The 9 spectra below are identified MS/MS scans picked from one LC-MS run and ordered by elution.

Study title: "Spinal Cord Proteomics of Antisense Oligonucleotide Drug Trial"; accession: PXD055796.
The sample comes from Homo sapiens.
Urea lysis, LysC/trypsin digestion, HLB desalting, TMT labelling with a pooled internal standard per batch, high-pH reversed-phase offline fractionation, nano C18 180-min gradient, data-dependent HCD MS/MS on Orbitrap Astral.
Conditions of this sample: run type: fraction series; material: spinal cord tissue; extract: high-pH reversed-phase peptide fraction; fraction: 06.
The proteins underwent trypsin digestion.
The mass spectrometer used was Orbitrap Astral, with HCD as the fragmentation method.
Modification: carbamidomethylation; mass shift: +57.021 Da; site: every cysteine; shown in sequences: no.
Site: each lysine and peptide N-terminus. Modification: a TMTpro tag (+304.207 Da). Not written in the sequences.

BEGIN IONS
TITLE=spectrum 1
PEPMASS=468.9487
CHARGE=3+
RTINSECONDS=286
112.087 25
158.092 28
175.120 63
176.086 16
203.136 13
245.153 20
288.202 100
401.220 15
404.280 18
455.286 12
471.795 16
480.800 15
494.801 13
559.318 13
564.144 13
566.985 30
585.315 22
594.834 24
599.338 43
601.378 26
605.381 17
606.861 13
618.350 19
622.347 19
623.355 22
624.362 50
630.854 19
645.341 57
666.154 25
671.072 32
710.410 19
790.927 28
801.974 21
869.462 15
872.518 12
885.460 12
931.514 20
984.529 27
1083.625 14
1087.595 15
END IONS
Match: VSIRPMELR - near certain
Cleavages seen: 6 of 8; Species: Homo sapiens
Ions assigned:
* 175.120 = y1
* 288.202 = y2
* 645.341 = y5
* 401.220 = y6(2+)
* 404.280 = b1
* 494.801 = b6(2+)
* 559.318 = b7(2+)
* 158.092 = y1-17
* 984.529 = y8-17
* 606.861 = b8-18(2+)
* 112.087 = Imm-R-17

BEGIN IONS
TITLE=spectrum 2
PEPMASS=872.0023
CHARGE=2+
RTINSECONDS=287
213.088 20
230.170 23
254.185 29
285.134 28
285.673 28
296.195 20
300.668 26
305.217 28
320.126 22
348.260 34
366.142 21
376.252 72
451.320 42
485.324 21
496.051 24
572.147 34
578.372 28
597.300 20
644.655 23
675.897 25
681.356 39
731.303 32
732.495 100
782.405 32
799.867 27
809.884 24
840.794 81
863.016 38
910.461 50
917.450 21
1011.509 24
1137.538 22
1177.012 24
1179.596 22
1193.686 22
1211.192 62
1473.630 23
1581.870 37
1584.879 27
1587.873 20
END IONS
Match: ASSMTQTPALK - near certain
Cleavages seen: 8 of 10; Species: Homo sapiens
Ions assigned:
* 451.320 = y1
* 732.495 = y4
* 1193.686 = y8
* 376.252 = b1
* 681.356 = b4
* 782.405 = b5
* 910.461 = b6
* 1011.509 = b7
* 1179.596 = b9
* 348.260 = a1
* 320.126 = internal SMT
* 305.217 = intact tag

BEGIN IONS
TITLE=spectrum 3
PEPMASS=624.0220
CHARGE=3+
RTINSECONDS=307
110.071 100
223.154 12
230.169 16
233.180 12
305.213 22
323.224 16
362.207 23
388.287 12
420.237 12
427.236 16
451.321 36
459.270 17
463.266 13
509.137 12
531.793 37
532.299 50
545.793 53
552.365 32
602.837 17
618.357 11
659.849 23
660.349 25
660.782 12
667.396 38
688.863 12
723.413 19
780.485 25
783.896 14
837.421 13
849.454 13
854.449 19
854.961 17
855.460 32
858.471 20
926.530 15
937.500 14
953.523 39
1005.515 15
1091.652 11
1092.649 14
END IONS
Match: RFDMVHIDTK - near certain
Cleavages seen: 7 of 9; Species: Homo sapiens
Ions assigned:
* 451.321 = y1
* 552.365 = y2
* 667.396 = y3
* 780.485 = y4
* 459.270 = y5(2+)
* 723.413 = b3
* 362.207 = b3(2+)
* 854.449 = b4
* 953.523 = b5
* 545.793 = b6(2+)
* 659.849 = b8(2+)
* 837.421 = b4-17
* 618.357 = p-17(3+)
* 110.071 = Imm-H
* 305.213 = intact tag
* 660.349 = b8(2+) 13C

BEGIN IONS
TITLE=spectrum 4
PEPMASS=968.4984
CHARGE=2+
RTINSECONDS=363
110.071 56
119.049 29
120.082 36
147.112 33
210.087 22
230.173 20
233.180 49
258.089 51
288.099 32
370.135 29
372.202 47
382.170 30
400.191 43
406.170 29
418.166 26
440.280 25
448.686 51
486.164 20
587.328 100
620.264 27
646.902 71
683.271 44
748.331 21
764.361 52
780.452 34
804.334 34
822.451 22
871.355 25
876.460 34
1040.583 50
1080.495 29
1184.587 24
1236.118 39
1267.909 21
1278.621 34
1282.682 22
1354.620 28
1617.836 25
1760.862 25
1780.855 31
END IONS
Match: FYQLPSNQYQSTR - very likely
Cleavages seen: 3 of 12; Species: Homo sapiens
Ions assigned:
* 1080.495 = y9
* 1040.583 = b6
* 1282.682 = b8
* 764.361 = y6-18
* 120.082 = Imm-F

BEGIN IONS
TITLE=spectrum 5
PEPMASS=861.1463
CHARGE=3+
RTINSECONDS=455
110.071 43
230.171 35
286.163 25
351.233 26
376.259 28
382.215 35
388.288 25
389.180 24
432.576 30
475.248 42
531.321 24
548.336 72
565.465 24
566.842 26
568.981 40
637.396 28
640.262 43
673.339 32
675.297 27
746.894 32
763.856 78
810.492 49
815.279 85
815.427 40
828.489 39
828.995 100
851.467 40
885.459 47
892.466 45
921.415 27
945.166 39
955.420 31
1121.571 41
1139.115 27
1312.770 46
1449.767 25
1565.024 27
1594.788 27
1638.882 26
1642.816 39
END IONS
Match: GVSSQETAGIGASAHLVNFK - very likely
Cleavages seen: 5 of 19; Species: Homo sapiens
Ions assigned:
* 531.321 = y6(2+)
* 566.842 = y7(2+)
* 548.336 = b3
* 892.466 = b6
* 1121.571 = b9
* 110.071 = Imm-H

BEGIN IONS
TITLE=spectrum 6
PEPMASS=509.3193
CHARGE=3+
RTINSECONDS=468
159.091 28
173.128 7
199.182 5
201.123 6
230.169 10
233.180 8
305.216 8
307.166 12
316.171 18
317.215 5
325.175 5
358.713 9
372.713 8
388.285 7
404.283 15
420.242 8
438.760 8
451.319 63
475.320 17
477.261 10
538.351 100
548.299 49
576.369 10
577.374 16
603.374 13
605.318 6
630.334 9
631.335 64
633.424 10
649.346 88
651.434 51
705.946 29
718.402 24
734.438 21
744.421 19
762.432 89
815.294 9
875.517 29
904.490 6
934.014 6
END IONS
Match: DGATLILSK - near certain
Cleavages seen: 8 of 8; Species: Homo sapiens
Ions assigned:
* 451.319 = y1
* 538.351 = y2
* 651.434 = y3
* 420.242 = b1
* 477.261 = b2
* 548.299 = b3
* 649.346 = b4
* 762.432 = b5
* 875.517 = b6
* 633.424 = y3-18
* 317.215 = y3-18(2+)
* 631.335 = b4-18
* 744.421 = b5-18
* 734.438 = a5
* 173.128 = internal LS-28
* 201.123 = internal LS
* 305.216 = intact tag

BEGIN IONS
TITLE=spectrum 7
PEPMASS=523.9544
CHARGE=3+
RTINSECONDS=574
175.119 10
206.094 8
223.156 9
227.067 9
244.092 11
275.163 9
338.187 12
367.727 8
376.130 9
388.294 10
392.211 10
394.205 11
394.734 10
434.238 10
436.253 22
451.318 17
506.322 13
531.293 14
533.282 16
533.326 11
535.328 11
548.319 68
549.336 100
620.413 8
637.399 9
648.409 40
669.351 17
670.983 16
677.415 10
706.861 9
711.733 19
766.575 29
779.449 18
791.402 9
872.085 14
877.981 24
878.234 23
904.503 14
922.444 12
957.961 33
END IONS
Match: MLVMQDPIYR - near certain
Cleavages seen: 7 of 9; Species: Homo sapiens
Ions assigned:
* 175.119 = y1
* 338.187 = y2
* 548.319 = y4
* 791.402 = y6
* 922.444 = y7
* 436.253 = b1
* 549.336 = b2
* 648.409 = b3
* 779.449 = b4
* 434.238 = y3-17
* 531.293 = y4-17
* 620.413 = a3
* 244.092 = internal QD

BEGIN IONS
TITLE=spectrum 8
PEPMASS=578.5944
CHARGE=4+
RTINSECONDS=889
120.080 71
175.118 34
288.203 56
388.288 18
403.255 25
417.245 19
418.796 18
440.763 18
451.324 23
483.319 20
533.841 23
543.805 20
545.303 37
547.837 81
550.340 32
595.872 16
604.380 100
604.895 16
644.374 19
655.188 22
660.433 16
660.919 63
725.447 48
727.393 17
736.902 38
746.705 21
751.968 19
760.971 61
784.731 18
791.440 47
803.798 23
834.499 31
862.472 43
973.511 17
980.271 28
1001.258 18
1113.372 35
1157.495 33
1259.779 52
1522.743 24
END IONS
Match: VKEEIIEAFVQELR - near certain
Cleavages seen: 12 of 13; Species: Homo sapiens
Ions assigned:
* 175.118 = y1
* 288.203 = y2
* 417.245 = y3
* 545.303 = y4
* 644.374 = y5
* 791.440 = y6
* 862.472 = y7
* 418.796 = b2(2+)
* 483.319 = b3(2+)
* 547.837 = b4(2+)
* 604.380 = b5(2+)
* 660.919 = b6(2+)
* 725.447 = b7(2+)
* 760.971 = b8(2+)
* 834.499 = b9(2+)
* 973.511 = y8-18
* 543.805 = y9-18(2+)
* 595.872 = b5-17(2+)
* 751.968 = b8-18(2+)
* 120.080 = Imm-F

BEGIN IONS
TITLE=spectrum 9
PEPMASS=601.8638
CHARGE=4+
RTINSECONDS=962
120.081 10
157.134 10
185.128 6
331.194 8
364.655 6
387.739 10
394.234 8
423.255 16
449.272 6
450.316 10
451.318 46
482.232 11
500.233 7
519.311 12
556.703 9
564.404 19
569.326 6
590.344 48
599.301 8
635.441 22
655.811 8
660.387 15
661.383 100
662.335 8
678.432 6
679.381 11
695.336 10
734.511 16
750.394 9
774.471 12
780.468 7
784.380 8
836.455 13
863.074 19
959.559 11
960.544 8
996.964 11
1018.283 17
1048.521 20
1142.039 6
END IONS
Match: DVAAIAGGLVDAEALVALK - near certain
Cleavages seen: 10 of 18; Species: Homo sapiens
Ions assigned:
* 451.318 = y1
* 564.404 = y2
* 635.441 = y3
* 734.511 = y4
* 780.468 = y13(2+)
* 519.311 = b2
* 590.344 = b3
* 661.383 = b4
* 774.471 = b5
* 959.559 = b8
* 157.134 = internal AI-28
* 185.128 = internal AI